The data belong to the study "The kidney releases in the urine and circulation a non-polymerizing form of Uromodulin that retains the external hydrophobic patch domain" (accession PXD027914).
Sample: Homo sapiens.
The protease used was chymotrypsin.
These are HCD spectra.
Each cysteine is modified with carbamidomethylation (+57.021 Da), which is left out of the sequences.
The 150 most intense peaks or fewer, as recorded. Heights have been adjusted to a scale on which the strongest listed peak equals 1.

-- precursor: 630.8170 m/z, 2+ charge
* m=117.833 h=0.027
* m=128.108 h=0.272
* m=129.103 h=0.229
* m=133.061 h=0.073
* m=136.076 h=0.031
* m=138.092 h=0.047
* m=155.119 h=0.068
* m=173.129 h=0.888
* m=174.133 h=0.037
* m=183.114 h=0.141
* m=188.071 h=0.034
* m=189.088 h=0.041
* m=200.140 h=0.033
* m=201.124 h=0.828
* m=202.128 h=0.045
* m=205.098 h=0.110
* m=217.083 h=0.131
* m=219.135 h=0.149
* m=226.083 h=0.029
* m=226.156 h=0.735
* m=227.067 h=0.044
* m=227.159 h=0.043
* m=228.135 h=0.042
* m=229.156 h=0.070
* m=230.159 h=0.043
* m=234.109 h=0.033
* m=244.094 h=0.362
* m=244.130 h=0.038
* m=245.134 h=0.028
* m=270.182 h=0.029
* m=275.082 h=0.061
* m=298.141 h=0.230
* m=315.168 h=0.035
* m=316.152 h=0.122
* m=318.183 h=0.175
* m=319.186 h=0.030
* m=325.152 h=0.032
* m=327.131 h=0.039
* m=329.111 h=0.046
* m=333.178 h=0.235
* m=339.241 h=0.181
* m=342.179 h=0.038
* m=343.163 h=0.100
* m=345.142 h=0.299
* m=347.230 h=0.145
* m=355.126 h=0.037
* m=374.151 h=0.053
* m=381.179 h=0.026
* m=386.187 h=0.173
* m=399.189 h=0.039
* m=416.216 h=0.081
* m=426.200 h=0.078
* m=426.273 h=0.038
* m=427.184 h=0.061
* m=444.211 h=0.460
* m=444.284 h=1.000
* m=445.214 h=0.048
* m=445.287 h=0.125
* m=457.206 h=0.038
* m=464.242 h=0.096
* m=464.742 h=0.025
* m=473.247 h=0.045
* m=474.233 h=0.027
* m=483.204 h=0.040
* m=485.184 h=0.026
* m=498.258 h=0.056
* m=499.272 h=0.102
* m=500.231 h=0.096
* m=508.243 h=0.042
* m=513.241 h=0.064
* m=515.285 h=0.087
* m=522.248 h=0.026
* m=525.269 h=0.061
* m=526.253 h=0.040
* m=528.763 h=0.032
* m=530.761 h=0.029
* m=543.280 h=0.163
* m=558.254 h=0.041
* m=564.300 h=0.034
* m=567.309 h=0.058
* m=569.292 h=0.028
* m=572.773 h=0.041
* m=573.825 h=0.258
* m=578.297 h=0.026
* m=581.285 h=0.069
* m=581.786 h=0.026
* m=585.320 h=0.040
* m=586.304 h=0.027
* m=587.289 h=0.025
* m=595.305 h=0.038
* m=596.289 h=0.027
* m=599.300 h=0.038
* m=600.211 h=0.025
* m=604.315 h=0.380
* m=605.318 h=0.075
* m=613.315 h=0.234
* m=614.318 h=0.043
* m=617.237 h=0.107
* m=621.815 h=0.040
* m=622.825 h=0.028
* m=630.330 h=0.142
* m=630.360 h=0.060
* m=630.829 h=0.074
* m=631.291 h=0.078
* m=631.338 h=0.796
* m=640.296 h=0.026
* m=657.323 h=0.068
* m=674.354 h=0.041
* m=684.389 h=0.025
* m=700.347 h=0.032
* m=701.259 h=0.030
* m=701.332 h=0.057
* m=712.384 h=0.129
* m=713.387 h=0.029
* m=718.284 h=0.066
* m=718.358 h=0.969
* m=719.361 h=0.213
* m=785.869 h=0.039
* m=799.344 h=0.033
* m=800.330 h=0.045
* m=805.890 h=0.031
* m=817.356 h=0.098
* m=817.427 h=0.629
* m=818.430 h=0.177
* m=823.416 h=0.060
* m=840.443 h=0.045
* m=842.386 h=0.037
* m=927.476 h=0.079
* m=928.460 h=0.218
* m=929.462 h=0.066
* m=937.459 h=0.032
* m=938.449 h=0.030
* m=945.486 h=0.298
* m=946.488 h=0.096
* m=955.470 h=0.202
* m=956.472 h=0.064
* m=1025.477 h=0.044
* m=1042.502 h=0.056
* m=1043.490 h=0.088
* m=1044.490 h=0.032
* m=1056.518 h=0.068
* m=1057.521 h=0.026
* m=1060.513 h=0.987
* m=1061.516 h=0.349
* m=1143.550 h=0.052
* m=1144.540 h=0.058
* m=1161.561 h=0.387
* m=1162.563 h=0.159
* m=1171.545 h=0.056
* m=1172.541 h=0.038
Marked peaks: y2 (219.135), y3 (347.230), y4 (444.284), y5 (604.315), y6 (718.358), y7 (817.427), y8 (945.486), y8++ (473.247), y9 (1060.513), y9++ (530.761), y10 (1161.561), y10++ (581.285), b2 (201.124), b3 (316.152), b4 (444.211), b5 (543.280), b6 (657.323), b7 (817.356), b9 (1042.502), b10++ (578.297), y4-H2O (426.273), y5-H2O (586.304), y5-NH3 (587.289), y6-H2O (700.347), y6-NH3 (701.332), y8-H2O (927.476), y8-NH3 (928.460), y8-H2O++ (464.242), y9-NH3 (1043.490), y9-NH3++ (522.248), y10-H2O (1143.550), y10-NH3 (1144.540), y10-NH3++ (572.773), b2-H2O (183.114), b3-H2O (298.141), b4-H2O (426.200), b4-NH3 (427.184), b5-H2O (525.269), b5-NH3 (526.253), b6-NH3 (640.296), b7-H2O (799.344), b7-NH3 (800.330), b9-NH3 (1025.477), b9-NH3++ (513.241), b10-H2O++ (569.292), a2 (173.129), a4 (416.216), a5 (515.285), p-H2O++ (621.815), int(TD-CO) (189.088), int(QV-CO) (200.140), int(TD) (217.083), int(PK) (226.156), int(QV) (228.135), int(DQ) (244.094), int(NC) (275.082), int(TDQ-H2O) (327.131), int(PKL) (339.241), int(QVN) (342.179), int(DQV) (343.163), int(TDQ) (345.142), int(VNC) (374.151), int(CPK) (386.187), int(DQVN) (457.206), int(CPKL) (499.272), int(NCPK) (500.231), a2 iso1 (174.133), b2 iso1 (202.128), int(PK) iso1 (227.159), b4 iso1 (445.214), y4 iso1 (445.287), y8-H2O++ iso1 (464.742), y10++ iso1 (581.786), y5 iso1 (605.318), y6 iso1 (719.361), y7 iso1 (818.430), y8-NH3 iso1 (929.462), y8 iso1 (946.488), y9-NH3 iso1 (1044.490), y9 iso1 (1061.516), y10 iso1 (1162.563)
Possible sequences: {"VTDQVNCPKLS": 0.99}
PTMs: only the fixed ones
Elemental formula: C52H89N15O19S
Theoretical neutral mass: 1259.6180 Da
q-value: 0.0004
Source protein: Apolipoprotein D (APOD, P05090)
Residues: 179-189
Peptide ends: one end was not made by the enzyme